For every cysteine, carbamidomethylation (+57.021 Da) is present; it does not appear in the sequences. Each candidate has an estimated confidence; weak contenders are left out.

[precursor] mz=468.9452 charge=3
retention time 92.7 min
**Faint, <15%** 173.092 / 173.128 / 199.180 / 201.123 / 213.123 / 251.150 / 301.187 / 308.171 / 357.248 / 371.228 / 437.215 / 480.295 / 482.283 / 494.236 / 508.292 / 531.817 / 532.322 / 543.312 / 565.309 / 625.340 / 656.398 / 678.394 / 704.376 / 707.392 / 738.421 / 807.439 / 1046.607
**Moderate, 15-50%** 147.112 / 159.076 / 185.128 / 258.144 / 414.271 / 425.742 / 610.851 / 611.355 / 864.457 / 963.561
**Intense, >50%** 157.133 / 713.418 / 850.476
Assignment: AISAVIHGLEGPIK (prob. 0.99)
Modified residues: none | Elemental formula: C64H109N17O18 | Theoretical neutral mass: 1403.8136 Da | Bonds covered: 10 of 13 | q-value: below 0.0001
Annotation: 147.112 = y1+; 357.248 = y3+; 414.271 = y4+; 543.312 = y5+; 656.398 = y6+; 713.418 = y7+; 850.476 = y8+; 425.742 = y8++; 963.561 = y9+; 482.283 = y9++; 531.817 = y10++; 610.851 = y12++; 185.128 = b2+; 157.133 = a2+; 159.076 = internal SA; 173.128 = internal IS-CO; 201.123 = internal IS; 251.150 = internal IH; 258.144 = internal SAV; 308.171 = internal IHG; 371.228 = internal ISAV; 437.215 = internal HGLE; 611.355 = y12++ isotope

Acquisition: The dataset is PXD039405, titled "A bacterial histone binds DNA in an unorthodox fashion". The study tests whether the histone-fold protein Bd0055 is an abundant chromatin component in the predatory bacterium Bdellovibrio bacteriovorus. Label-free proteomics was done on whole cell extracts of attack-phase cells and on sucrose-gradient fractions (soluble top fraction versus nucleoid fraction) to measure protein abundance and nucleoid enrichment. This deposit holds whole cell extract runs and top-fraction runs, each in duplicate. Recorded for this sample: organism: Bdellovibrio bacteriovorus; material: cells; extract: whole cell extract; method: Q Exactive, HCD, 120 min gradient. Digestion was done with trypsin. Fragmentation: HCD.